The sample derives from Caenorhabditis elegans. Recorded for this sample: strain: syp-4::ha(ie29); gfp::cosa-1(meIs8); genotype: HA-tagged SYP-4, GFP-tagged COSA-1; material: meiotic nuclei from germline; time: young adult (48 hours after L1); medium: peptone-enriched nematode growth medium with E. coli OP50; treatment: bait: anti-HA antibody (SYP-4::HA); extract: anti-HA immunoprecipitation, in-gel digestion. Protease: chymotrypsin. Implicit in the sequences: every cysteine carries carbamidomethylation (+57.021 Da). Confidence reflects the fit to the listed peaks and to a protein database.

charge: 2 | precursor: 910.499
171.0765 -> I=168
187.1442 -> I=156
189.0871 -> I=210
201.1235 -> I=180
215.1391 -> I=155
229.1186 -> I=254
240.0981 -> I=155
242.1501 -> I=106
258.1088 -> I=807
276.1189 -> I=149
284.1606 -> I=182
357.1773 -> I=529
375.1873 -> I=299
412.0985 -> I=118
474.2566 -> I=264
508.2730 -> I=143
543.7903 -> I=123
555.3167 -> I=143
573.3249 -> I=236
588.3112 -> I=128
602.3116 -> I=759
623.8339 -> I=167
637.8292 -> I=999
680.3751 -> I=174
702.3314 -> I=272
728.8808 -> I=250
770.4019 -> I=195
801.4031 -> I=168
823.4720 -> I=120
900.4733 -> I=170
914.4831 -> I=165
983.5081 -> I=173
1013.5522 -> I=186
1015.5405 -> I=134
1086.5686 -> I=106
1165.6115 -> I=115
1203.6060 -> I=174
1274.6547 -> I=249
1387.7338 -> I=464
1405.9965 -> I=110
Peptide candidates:
1. STSVVVIHHNEALSTIL (confidence 99%)
Modifications: none
Calculated mass: 1818.9840 Da
Precursor neutral mass: 1818.983 Da
Fragment ions: b(12)²⁺ at 637.8292; b(3)-H2O at 258.1088; b(11)²⁺ at 602.3116; b(4)-H2O at 357.1773; b(13) at 1387.7338; b(4) at 375.1873; b(5) at 474.2566; b(14)-H2O²⁺ at 728.8808; b(12) at 1274.6547; b(6) at 573.3249; b(2) at 189.0871; int. LS at 201.1235; b(11) at 1203.6060; b(2)-H2O at 171.0765; int. TI-CO at 187.1442; int. TI at 215.1391; b(3) at 276.1189; b(6)-H2O at 555.3167; b(8) at 823.4720